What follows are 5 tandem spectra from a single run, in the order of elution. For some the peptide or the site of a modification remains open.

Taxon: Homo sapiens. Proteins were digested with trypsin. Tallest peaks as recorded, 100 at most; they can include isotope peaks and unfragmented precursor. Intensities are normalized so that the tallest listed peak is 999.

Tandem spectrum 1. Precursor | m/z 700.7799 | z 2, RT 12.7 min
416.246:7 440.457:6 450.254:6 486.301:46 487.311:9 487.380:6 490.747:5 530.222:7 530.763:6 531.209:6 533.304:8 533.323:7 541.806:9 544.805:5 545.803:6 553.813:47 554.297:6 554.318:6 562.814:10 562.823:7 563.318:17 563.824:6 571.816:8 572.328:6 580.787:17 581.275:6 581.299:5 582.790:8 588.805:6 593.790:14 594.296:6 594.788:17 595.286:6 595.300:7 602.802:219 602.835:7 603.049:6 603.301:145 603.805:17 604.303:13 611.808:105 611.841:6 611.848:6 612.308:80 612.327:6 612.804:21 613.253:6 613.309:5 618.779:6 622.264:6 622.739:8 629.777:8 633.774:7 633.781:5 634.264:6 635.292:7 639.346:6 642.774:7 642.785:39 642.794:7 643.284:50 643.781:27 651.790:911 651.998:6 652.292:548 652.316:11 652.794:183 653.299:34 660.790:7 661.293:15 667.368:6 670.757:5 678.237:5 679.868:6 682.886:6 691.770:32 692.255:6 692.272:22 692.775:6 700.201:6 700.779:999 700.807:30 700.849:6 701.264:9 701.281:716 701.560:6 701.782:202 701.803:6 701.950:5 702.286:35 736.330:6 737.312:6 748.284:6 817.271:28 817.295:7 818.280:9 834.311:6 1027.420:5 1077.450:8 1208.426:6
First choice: S[Phospho]RS[Phospho]RTS[Phospho]PITR 30%; alternatively S[Phospho]RSRT[Phospho]S[Phospho]PITR 10%; alternatively SRS[Phospho]RT[Phospho]S[Phospho]PITR 5%
Neutral mass: 1399.545 Da
Fragment assignments (first sequence):
486.301	y4
1077.450	y8
635.292	y5-H2O
736.330	y6-H2O
737.312	y6-NH3
530.222	y8-H2O 2+
817.271	b6-H3PO4
1027.420	b8-H3PO4
1208.426	b9-H2O
651.790	precursor-H3PO4 2+
691.770	precursor-H2O 2+
692.255	precursor-NH3 2+
700.779	precursor 2+
652.292	precursor-H3PO4 2+ 13C
652.794	precursor-H3PO4 2+ 13C2
653.299	precursor-H3PO4 2+ 13C3
692.272	precursor-H2O 2+ 13C
692.775	precursor-H2O 2+ 13C2
818.280	b6-H3PO4 13C

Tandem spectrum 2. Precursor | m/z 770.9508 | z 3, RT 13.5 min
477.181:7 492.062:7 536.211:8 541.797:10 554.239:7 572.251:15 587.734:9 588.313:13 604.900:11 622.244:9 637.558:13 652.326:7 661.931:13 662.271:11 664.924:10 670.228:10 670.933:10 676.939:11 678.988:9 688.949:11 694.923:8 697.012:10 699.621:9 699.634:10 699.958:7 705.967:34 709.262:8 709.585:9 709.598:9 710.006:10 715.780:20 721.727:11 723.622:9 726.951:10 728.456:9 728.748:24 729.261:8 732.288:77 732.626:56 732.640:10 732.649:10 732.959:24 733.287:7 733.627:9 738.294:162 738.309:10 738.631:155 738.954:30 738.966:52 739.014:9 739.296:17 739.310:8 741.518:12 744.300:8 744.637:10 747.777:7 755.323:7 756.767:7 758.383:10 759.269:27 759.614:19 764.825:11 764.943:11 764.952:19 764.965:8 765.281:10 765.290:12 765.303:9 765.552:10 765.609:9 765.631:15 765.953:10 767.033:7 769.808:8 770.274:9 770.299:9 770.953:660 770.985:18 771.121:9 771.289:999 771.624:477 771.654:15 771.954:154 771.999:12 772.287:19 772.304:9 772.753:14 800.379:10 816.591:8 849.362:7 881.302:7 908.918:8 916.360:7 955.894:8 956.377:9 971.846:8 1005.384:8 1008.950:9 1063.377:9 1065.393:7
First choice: no peptide assigned
Neutral mass: 2309.831 Da

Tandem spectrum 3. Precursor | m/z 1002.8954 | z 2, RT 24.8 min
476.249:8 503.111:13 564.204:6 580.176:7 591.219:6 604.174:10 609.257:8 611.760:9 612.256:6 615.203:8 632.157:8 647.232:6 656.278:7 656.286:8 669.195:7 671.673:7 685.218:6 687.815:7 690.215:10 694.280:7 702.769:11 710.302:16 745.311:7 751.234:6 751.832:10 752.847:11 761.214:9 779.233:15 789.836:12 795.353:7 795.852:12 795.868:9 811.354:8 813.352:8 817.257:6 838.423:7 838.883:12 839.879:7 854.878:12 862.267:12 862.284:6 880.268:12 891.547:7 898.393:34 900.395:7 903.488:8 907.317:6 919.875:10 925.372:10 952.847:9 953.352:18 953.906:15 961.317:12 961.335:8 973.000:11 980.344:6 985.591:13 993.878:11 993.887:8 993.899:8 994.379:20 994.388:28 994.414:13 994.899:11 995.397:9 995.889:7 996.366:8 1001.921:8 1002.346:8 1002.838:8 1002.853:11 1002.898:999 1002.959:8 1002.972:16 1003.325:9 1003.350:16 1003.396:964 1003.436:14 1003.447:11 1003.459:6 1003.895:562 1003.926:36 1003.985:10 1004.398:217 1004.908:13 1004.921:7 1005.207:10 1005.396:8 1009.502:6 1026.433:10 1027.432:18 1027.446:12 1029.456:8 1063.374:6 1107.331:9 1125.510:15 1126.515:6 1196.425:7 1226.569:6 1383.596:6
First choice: YGDS[Phospho]EFTVQSTTGHC[Carbamidomethyl]VH 85%; alternatively Y[Phospho]GDSEFTVQSTTGHC[Carbamidomethyl]VH 10%
PTMs: phosphorylation on S4 and carbamidomethylation on C15 | Formula: C81H118N23O33PS | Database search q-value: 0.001 | Source protein: Heterogeneous nuclear ribonucleoprotein F (HNRNPF, P52597) | Organism: Homo sapiens | Neutral mass: 2003.776 Da
Fragment assignments (first sequence):
609.257	y5
710.302	y6
811.354	y7
898.393	y8
1026.433	y9
1125.510	y10
1226.569	y11
751.832	y13 2+
503.111	b4
632.157	b5
779.233	b6
880.268	b7
925.372	b16 2+
761.214	b6-H2O
862.267	b7-H2O
961.335	b8-H2O
751.234	a6
953.906	precursor-H3PO4 2+
993.887	precursor-H2O 2+
994.379	precursor-NH3 2+
1002.898	precursor 2+
476.249	internal FTVQ
1027.446	y9 13C
1126.515	y10 13C

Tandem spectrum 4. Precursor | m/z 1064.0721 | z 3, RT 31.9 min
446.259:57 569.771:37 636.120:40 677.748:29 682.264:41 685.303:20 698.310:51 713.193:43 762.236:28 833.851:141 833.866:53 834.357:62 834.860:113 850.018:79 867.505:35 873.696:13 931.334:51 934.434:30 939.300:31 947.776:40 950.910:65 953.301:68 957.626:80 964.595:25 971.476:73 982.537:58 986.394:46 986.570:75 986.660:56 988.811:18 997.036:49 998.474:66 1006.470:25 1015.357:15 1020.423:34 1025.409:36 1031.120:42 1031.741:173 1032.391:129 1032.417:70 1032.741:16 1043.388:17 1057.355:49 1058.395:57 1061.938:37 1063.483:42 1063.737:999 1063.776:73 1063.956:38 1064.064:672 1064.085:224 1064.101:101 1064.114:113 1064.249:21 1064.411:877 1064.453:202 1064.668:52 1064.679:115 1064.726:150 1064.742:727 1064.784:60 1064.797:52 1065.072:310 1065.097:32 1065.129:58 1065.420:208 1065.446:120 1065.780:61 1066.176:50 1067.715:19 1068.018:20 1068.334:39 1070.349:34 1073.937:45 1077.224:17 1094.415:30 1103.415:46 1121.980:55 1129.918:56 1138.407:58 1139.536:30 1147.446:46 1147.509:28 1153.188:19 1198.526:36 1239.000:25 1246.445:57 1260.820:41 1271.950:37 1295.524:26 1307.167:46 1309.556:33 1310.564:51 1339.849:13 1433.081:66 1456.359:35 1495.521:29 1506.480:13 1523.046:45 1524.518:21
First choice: none found
Neutral mass: 3189.194 Da

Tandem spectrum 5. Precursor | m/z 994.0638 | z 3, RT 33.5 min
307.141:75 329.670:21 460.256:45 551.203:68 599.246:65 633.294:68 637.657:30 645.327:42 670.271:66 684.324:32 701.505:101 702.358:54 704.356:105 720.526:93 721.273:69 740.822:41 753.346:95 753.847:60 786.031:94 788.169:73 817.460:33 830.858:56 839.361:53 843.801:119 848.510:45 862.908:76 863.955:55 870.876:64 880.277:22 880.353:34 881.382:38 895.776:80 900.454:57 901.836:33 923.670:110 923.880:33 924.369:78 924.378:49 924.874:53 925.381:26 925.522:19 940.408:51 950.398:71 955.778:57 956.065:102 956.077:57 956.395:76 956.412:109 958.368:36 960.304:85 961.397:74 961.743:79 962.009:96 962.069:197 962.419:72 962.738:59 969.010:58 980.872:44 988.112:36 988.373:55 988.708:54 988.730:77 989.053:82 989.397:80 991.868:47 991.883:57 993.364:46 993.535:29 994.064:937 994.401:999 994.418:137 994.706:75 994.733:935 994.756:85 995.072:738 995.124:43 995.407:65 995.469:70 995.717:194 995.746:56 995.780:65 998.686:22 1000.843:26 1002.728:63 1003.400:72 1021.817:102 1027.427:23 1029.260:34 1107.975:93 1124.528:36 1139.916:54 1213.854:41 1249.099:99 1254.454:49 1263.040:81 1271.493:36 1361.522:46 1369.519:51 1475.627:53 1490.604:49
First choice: no peptide assigned
Neutral mass: 2979.170 Da